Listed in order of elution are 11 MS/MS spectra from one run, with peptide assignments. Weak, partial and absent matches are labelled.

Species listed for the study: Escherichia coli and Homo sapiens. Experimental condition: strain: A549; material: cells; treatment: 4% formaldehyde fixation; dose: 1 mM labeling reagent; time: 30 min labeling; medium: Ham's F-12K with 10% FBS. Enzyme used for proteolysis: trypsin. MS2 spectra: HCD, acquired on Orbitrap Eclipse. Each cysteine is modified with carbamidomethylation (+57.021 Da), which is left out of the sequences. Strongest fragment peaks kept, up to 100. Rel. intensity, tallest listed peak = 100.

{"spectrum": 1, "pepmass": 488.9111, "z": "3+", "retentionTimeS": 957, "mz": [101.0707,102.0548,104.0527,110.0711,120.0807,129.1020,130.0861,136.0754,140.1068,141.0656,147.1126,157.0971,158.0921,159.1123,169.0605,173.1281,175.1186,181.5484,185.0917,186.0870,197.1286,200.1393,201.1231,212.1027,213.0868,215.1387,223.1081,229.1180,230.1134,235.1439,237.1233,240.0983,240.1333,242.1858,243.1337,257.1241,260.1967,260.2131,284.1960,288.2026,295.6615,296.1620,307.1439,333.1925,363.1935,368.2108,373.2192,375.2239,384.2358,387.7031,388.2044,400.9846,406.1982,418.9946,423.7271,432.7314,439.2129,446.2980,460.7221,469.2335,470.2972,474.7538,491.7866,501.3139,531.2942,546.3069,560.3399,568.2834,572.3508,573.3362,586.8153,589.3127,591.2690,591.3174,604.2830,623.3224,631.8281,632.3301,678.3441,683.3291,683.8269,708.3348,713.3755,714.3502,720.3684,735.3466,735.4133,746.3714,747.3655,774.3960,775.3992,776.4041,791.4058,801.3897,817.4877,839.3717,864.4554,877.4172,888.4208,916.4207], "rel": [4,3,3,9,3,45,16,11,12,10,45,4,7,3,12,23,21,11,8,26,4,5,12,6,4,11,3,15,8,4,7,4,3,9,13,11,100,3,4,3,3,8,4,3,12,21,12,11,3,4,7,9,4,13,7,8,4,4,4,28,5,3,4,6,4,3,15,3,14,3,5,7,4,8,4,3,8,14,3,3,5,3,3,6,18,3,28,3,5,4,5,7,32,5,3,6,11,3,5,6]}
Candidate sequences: unidentified
Precursor neutral mass: 1463.711 Da
Part of the spectrum fits: IEYAKPTR (2+, m/z 489.27): y1 175.12, b2 243.13, y3 373.22, b3 406.20, y4 501.31, y5 572.35, y6 735.41, y7 864.46

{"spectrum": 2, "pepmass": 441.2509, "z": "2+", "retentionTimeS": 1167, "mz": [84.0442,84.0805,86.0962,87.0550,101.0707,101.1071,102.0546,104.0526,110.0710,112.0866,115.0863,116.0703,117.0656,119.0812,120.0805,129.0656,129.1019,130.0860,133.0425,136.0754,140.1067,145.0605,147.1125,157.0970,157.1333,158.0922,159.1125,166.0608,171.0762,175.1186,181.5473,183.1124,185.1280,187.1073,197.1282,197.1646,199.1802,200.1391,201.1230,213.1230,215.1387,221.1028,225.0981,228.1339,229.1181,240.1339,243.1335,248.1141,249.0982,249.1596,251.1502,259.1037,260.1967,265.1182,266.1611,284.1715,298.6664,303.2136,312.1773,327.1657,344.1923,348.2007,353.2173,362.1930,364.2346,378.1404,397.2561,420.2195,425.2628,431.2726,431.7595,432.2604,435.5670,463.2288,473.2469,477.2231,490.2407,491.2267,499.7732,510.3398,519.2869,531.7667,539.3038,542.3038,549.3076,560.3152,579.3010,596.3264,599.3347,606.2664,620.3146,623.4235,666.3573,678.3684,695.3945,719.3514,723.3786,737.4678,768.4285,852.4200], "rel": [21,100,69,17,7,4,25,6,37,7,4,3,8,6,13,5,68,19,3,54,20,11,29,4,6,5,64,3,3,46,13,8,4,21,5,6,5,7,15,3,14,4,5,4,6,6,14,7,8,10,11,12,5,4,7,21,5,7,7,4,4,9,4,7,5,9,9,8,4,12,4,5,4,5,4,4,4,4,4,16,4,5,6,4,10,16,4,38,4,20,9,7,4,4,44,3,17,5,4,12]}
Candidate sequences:
* SVVGNLHR 99%
Calculated mass: 880.4879 Da
Intensity explained: 31%
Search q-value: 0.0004
Precursor neutral mass: 880.487 Da
Marked peaks:
| m/z | ion |
|---|---|
| 86.10 | imm L/I |
| 87.06 | imm N |
| 110.07 | imm H |
| 112.09 | imm R-NH3 |
| 158.09 | y1-NH3 |
| 159.11 | a2 |
| 175.12 | y1 |
| 187.11 | b2 |
| 298.67 | y5^2 |
| 312.18 | y2 |
| 348.20 | y6^2 |
| 425.26 | y3 |
| 539.30 | y4 |
| 579.30 | y5-NH3 |
| 596.33 | y5 |
| 678.37 | y6-NH3 |
| 695.39 | y6 |
Further peaks fit a co-eluting peptide: KLEVEYEQKR (3+, m/z 441.24): y2 303.21, y3 431.27, y4 560.32, b5 599.33, y5 723.38, y6 852.42

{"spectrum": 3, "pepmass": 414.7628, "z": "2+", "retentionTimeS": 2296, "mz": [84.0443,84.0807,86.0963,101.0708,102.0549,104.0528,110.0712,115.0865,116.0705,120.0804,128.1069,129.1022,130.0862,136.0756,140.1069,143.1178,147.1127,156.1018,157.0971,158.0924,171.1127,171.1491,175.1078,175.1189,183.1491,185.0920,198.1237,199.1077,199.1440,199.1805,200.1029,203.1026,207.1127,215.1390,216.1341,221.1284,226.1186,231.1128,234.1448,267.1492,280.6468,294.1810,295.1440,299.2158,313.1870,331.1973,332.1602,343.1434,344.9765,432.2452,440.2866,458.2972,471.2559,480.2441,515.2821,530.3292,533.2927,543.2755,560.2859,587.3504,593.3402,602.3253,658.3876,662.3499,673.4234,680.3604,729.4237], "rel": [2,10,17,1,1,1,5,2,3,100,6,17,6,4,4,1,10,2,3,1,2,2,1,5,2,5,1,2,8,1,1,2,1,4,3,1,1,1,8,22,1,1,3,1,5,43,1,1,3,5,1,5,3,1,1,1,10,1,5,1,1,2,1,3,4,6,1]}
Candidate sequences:
* TPKLIEK 60%
Precursor neutral mass: 827.511 Da
Marked peaks:
| m/z | ion |
|---|---|
| 84.04 | imm E-H2O |
| 84.08 | imm K-NH3 |
| 86.10 | imm L/I |
| 102.05 | imm E |
| 129.10 | y1-H2O |
| 130.09 | y1-NH3 |
| 147.11 | y1 |
| 171.11 | a2 |
| 199.11 | b2 |
| 440.29 | b4 |
Further peaks fit a co-eluting peptide: FFTTPSK (2+, m/z 414.22): y2 234.14, b2 295.14, y3 331.20, y4 432.25, y5 533.29, y6 680.36

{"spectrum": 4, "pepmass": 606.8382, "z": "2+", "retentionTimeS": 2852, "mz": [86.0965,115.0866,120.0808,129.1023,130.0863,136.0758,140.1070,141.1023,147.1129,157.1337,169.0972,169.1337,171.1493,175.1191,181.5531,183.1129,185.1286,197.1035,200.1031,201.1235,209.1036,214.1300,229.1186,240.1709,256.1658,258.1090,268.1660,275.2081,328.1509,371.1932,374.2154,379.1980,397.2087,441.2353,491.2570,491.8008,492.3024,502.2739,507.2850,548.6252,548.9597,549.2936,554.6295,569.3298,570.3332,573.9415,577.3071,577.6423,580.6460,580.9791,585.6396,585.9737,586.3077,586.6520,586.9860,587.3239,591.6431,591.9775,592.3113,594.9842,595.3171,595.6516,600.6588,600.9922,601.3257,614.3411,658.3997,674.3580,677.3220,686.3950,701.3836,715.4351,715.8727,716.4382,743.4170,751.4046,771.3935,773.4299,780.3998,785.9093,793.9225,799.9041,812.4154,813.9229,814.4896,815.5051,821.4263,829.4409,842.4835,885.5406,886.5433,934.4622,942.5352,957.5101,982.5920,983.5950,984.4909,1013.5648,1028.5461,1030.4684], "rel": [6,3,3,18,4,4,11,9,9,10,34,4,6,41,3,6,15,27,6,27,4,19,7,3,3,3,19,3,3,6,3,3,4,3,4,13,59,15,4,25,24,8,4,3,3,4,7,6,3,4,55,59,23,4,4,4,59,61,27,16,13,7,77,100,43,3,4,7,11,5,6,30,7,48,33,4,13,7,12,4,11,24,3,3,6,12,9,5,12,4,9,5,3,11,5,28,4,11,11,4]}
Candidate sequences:
* IQESPGKVAAGR 85%
Calculated mass: 1211.6622 Da
Intensity explained: 6%
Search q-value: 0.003
Precursor neutral mass: 1211.662 Da
Marked peaks:
| m/z | ion |
|---|---|
| 86.10 | imm L/I |
| 175.12 | y1 |
| 214.13 | y2-H2O |
| 371.19 | b3 |
| 374.22 | y4 |
| 658.40 | y7 |
| 842.48 | y9 |
Further peaks fit a co-eluting peptide: EVPAVPETLKK (2+, m/z 605.86): y1 147.11, b2 229.12, y2 275.21, b4 397.21, y6 715.44, y8 885.54, y9 982.59

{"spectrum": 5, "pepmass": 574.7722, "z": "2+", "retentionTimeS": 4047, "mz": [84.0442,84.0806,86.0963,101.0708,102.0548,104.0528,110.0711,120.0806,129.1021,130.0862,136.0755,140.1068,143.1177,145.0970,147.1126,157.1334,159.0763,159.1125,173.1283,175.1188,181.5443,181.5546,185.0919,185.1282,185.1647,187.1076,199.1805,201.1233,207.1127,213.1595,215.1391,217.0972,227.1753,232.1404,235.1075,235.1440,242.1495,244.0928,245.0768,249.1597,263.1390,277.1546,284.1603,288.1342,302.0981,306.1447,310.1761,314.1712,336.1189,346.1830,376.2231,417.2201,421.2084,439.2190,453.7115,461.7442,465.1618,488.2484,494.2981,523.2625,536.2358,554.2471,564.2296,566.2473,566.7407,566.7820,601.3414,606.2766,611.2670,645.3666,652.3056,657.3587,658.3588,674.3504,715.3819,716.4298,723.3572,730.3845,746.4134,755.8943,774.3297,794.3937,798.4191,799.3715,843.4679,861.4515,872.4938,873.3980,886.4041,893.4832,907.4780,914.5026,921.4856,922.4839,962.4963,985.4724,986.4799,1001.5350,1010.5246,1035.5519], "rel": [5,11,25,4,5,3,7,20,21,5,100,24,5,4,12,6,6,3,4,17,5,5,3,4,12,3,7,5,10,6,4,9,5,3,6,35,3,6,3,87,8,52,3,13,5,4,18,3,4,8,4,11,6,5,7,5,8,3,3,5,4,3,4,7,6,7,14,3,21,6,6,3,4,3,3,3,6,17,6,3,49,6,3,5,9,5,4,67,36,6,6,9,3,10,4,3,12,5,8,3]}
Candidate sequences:
* YVSFEQYGR 99%
Calculated mass: 1147.5298 Da
Intensity explained: 24%
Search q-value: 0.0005
Precursor neutral mass: 1147.530 Da
Marked peaks:
| m/z | ion |
|---|---|
| 84.04 | imm E-H2O |
| 101.07 | imm Q |
| 102.05 | imm E |
| 120.08 | imm F |
| 136.08 | imm Y |
| 175.12 | y1 |
| 232.14 | y2 |
| 235.14 | a2 |
| 263.14 | b2 |
| 523.26 | y4 |
| 652.31 | y5 |
| 799.37 | y6 |
| 886.40 | y7 |
| 985.47 | y8 |

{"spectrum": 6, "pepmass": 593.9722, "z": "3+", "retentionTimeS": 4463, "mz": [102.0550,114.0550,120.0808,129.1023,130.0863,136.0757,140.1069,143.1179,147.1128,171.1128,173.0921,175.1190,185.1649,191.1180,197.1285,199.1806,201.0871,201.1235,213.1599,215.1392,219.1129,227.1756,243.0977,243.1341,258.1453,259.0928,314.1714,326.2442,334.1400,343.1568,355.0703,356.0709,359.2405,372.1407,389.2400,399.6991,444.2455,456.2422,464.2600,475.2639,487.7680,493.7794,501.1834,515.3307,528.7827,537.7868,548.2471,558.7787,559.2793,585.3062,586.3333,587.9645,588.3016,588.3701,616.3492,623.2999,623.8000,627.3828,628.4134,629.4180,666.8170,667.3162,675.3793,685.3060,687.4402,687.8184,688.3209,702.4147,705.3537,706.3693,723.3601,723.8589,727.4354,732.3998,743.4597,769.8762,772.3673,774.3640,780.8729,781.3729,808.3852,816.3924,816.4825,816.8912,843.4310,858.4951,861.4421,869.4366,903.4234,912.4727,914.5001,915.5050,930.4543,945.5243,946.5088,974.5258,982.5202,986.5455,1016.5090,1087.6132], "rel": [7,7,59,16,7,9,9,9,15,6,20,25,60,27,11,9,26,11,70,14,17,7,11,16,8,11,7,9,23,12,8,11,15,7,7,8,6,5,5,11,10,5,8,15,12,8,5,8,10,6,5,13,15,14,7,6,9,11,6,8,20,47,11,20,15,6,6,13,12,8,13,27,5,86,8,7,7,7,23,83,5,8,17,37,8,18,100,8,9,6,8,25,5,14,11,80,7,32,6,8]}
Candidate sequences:
* ERFDHILYTGSTGVGK 90%
Calculated mass: 1778.8951 Da
Intensity explained: 13%
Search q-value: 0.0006
Precursor neutral mass: 1778.895 Da
Marked peaks:
| m/z | ion |
|---|---|
| 102.06 | a1 |
| 120.08 | imm F |
| 129.10 | y1-H2O |
| 130.09 | y1-NH3 |
| 136.08 | imm Y |
| 147.11 | y1 |
| 343.16 | b5^2 |
| 399.70 | b6^2 |
| 444.25 | y5-NH3 |
| 456.24 | b7^2 |
| 548.25 | b4 |
| 587.96 | precursor-H2O^3 |
| 588.30 | b9^2 |
| 685.31 | b5 |
| 706.37 | y8 |
| 869.44 | y9 |
| 982.52 | y10 |
Further peaks fit a co-eluting peptide: VLIEGSINSVR (2+, m/z 593.84): y1 175.12, b2 213.16, b3 326.24, y4 475.26, y6 675.38, y7 732.40, y8 861.44, y9 974.53, y10 1087.61

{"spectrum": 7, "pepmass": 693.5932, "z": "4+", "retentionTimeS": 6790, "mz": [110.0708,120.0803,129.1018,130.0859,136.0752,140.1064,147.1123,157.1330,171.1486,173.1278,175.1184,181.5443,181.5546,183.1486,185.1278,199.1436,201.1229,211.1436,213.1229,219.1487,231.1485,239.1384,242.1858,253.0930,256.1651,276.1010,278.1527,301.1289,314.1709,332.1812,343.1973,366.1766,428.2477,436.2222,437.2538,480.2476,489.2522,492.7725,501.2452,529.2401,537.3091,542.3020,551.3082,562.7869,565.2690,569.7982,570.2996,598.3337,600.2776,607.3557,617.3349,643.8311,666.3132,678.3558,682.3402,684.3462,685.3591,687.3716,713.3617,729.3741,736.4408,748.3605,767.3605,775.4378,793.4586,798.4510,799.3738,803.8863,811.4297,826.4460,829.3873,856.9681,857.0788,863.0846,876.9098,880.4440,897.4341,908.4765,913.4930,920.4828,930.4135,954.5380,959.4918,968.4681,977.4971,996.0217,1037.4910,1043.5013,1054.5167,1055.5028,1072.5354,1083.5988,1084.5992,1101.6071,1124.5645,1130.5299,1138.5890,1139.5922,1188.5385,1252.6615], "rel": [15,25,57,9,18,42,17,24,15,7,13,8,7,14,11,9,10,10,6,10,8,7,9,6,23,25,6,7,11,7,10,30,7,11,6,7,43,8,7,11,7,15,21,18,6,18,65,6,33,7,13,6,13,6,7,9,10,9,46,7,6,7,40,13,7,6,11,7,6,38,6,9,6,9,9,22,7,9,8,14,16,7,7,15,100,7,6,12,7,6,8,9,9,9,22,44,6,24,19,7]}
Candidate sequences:
* AIQDHLLEVEQSKDQMEKEMLEK 90%
Calculated mass: 2770.3517 Da
Intensity explained: 14%
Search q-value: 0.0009
Precursor neutral mass: 2770.344 Da
Marked peaks:
| m/z | ion |
|---|---|
| 110.07 | imm H |
| 129.10 | y1-H2O |
| 130.09 | y1-NH3 |
| 147.11 | y1 |
| 157.13 | a2 |
| 185.13 | b2 |
| 565.27 | b5 |
| 678.36 | b6 |
| 682.34 | b12^2 |
| 748.36 | y12^2 |
| 803.89 | y13-NH3^2 |
| 863.08 | y21^3 |
| 876.91 | y14^2 |
| 920.48 | b8 |
| 1037.49 | y8 |

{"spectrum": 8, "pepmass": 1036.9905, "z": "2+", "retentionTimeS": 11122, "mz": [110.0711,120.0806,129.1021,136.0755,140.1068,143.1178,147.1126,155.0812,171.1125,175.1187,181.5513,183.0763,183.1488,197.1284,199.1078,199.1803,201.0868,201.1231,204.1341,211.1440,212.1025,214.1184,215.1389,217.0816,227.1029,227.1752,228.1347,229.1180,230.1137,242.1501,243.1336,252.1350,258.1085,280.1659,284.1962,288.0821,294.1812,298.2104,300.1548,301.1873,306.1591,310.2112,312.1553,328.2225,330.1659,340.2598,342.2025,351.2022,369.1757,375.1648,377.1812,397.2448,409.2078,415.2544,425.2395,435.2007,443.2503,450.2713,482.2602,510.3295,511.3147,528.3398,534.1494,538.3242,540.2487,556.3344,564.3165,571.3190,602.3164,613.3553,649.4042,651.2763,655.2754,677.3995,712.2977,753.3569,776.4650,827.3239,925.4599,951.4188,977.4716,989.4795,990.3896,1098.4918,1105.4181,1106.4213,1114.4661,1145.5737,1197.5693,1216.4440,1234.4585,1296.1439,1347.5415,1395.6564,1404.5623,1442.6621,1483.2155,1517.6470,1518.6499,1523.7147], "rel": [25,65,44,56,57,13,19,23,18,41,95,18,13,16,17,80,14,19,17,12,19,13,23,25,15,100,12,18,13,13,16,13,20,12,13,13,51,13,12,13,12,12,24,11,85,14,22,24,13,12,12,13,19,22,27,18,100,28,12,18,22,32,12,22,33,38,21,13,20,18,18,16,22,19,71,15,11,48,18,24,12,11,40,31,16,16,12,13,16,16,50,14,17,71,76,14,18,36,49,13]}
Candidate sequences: unidentified
Precursor neutral mass: 2071.966 Da

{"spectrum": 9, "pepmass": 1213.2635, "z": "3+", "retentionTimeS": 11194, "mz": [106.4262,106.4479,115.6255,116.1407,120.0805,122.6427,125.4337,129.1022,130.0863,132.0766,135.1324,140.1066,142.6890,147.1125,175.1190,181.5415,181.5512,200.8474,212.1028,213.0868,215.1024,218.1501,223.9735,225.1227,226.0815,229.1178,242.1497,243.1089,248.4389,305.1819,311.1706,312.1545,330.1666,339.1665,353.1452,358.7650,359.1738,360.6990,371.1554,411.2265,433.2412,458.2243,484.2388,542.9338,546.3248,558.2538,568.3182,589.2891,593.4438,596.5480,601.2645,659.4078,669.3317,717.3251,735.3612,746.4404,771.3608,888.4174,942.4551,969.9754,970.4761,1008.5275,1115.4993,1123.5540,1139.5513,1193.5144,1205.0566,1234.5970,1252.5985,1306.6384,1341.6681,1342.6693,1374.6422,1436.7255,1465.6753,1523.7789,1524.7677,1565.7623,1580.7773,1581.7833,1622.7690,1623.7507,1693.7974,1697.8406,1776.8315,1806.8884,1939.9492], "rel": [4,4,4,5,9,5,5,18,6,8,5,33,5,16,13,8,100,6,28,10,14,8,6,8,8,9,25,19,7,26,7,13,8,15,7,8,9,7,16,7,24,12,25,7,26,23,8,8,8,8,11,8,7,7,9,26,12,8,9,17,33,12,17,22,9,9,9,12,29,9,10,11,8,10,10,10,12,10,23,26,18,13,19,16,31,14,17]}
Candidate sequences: unassigned
Precursor neutral mass: 3636.769 Da

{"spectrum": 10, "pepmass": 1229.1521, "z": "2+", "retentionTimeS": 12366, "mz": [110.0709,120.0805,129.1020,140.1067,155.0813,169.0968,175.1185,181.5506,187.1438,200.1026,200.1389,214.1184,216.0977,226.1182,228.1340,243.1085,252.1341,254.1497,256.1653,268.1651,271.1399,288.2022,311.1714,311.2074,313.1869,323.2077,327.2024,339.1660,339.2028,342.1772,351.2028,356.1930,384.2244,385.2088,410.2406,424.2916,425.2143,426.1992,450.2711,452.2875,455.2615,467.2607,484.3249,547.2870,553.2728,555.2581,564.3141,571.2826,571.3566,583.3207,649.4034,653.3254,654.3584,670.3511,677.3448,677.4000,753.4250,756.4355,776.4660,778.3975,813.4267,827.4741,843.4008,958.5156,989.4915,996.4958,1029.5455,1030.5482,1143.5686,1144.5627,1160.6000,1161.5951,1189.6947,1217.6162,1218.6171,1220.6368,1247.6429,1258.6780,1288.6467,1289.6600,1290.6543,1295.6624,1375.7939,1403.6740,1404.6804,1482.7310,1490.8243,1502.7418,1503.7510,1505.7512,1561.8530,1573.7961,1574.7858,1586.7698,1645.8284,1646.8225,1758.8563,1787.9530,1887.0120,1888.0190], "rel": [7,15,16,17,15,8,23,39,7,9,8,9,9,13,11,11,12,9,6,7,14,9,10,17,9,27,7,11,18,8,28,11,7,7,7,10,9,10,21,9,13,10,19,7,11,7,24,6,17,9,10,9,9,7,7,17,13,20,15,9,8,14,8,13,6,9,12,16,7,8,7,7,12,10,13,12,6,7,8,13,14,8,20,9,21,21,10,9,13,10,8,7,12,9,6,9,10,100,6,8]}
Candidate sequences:
* QNLSQVPEADSVSFLQELLALR 99%
Calculated mass: 2456.2911 Da
Intensity explained: 25%
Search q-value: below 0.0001
Precursor neutral mass: 2456.290 Da
Marked peaks:
| m/z | ion |
|---|---|
| 120.08 | imm F |
| 175.12 | y1 |
| 243.11 | b2 |
| 288.20 | y2 |
| 339.17 | b3-NH3 |
| 356.19 | b3 |
| 425.21 | b4-H2O |
| 426.20 | b4-NH3 |
| 553.27 | b5-H2O |
| 571.28 | b5 |
| 653.33 | b6-NH3 |
| 670.35 | b6 |
| 1189.69 | y10 |
| 1220.64 | precursor-NH3^2 |
| 1375.79 | y12 |
| 1490.82 | y13 |
| 1561.85 | y14 |
| 1787.95 | y16 |
| 1887.01 | y17 |
| 1888.02 | y17 iso1 |
Further peaks fit a co-eluting peptide: AQAALQAVNSVQSGNLALAASAAAVDAGMAMAGQSPVLR (3+, m/z 1227.63): b2 200.10, b3 271.14, b4 342.18, b5 455.26, y4 484.32, y5 571.36, b6 583.32, b7 654.36, b8 753.43, y7 756.44, y8 827.47, y9 958.52, y10 1029.55, y12 1217.62, y13 1288.65, y14 1403.67, y15 1502.74

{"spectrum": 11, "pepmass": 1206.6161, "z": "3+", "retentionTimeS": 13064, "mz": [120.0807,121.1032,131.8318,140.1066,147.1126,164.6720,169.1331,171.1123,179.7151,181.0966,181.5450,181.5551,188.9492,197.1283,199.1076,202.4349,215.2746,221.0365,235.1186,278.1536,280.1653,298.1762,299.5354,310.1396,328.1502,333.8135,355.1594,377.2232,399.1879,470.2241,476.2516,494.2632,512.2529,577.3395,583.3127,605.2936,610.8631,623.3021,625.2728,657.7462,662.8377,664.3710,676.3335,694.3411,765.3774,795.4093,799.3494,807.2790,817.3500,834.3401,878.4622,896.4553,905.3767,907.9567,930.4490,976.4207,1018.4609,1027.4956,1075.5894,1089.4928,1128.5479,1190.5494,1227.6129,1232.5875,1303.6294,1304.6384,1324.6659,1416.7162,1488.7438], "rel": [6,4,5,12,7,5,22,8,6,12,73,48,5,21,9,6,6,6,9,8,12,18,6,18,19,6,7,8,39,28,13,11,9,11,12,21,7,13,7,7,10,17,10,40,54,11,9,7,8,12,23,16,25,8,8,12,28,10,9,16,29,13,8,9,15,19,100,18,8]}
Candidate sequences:
* (pyro)-QALPTEAAILTLAPHSSYFDAIPVTMTMSSIVMK 90%
Calculated mass: 3616.8231 Da
Intensity explained: 52%
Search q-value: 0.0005
Precursor neutral mass: 3616.826 Da
Marked peaks:
| m/z | ion |
|---|---|
| 120.08 | imm F |
| 147.11 | y1 |
| 278.15 | y2 |
| 280.17 | y5-H2O^2 |
| 298.18 | internal PVT |
| 310.14 | internal PTE-H2O |
| 328.15 | internal PTE |
| 377.22 | y3 |
| 399.19 | internal PTEA |
| 470.22 | internal PTEAA |
| 476.25 | b5-H2O |
| 494.26 | b5 |
| 577.34 | y5 |
| 583.31 | internal PTEAAI |
| 605.29 | b6-H2O |
| 623.30 | b6 |
| 662.84 | y12^2 |
| 664.37 | y6 |
| 676.33 | b7-H2O |
| 694.34 | b7 |
| 765.38 | b8 |
| 795.41 | y7 |
| 878.46 | b9 |
| 896.46 | y8 |
| 1027.50 | y9 |
| 1128.55 | y10 |
| 1227.61 | y11 |
| 1324.67 | y12 |